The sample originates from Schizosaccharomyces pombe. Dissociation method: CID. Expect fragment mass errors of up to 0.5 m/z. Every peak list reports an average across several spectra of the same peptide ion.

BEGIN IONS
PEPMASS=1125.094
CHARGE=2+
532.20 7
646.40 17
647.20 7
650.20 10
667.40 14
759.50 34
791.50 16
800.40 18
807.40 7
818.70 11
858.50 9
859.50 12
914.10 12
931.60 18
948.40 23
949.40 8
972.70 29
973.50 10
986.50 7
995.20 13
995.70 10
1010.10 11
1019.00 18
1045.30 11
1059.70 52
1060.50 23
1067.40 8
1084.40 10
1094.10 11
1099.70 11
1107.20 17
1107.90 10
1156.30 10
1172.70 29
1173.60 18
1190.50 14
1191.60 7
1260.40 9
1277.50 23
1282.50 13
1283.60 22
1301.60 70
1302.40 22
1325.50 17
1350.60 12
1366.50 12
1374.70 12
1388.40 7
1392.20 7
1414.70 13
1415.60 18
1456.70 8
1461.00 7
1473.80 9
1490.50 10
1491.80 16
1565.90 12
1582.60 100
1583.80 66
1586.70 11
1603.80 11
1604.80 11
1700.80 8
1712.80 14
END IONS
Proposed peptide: LFYNEPAIELSNVINNSLAK
Certainty: very high
Alternative assignments: none found
Modifications: none | Elemental formula: C102H161N25O32 | Calculated monoisotopic mass: 2248.1739 Da | Matched intensity: 54% | Bond coverage: 11 of 19 | Source protein: Probable acetylornithine aminotransferase, mitochondrial (arg1, O74548)
Peak labels: 532.20 y5+, 646.40 y6+, 650.20 b5-NH3+, 667.40 b5+, 759.50 y7+, 807.40 a7+, 858.50 y8+, 931.60 b8-NH3+, 948.40 b8+, 949.40 b8+ 13C, 972.70 y9+, 995.20 y18++, 1059.70 y10+, 1172.70 y11+, 1190.50 b10+, 1191.60 b10+ 13C, 1277.50 b11+, 1301.60 y12+, 1302.40 y12+ 13C, 1374.70 b12-NH3+, 1414.70 y13+, 1473.80 b13-NH3+, 1565.90 y15-NH3+, 1582.60 y15+, 1586.70 b14-NH3+, 1603.80 b14+, 1604.80 b14+ 13C, 1700.80 b15-NH3+